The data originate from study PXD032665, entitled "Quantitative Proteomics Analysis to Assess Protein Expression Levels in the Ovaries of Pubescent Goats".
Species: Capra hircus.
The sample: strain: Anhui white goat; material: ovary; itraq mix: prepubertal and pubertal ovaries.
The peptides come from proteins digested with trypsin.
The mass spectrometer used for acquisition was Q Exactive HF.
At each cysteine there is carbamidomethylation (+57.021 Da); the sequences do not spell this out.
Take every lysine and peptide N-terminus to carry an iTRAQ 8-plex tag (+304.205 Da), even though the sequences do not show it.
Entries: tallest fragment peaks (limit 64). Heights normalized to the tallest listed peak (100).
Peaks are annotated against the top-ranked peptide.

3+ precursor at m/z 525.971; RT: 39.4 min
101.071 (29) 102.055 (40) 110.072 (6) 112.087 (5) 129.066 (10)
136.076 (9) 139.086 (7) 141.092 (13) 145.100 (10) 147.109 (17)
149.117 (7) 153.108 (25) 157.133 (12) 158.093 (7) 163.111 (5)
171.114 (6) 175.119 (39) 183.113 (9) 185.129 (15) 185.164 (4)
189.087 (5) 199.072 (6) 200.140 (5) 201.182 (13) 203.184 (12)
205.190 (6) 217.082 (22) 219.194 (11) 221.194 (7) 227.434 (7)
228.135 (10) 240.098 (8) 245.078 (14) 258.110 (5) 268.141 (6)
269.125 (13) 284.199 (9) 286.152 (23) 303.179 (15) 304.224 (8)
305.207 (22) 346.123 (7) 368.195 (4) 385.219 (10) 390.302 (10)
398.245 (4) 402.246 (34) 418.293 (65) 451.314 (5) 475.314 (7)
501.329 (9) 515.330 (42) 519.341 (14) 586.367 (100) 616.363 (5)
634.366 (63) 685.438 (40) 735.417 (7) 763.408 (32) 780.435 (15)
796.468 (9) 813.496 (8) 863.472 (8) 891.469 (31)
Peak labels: 175.12: y1, 303.18: y2, 402.25: y3, 515.33: y4, 586.37: y5, 685.44: y6, 813.50: y7, 418.29: b1, 519.34: b2, 634.37: b3, 763.41: b4, 891.47: b5, 158.09: y1-NH3, 286.15: y2-NH3, 385.22: y3-NH3, 796.47: y7-NH3, 501.33: b2-H2O, 616.36: b3-H2O, 390.30: a1, 735.42: a4, 863.47: a5, 157.13: int AL-CO, 171.11: int VA, 185.13: int AL, 189.09: int TD-CO, 199.07: int TD-H2O, 200.14: int QV-CO, 217.08: int TD, 228.14: int QV, 240.10: int EQ-H2O, 245.08: int DE, 258.11: int EQ, 346.12: int TDE, 101.07: imm. Q, 102.06: imm. E, 112.09: imm. R-NH3
Leading candidate: LTDEQVALVQR, 0.99
Formula: C61[13C]7H118N19[15N]O22
Intensity explained: 74%
Cleavages seen: 10 of 10
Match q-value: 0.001
Measured neutral mass: 1574.891 Da
Order taken from the database: none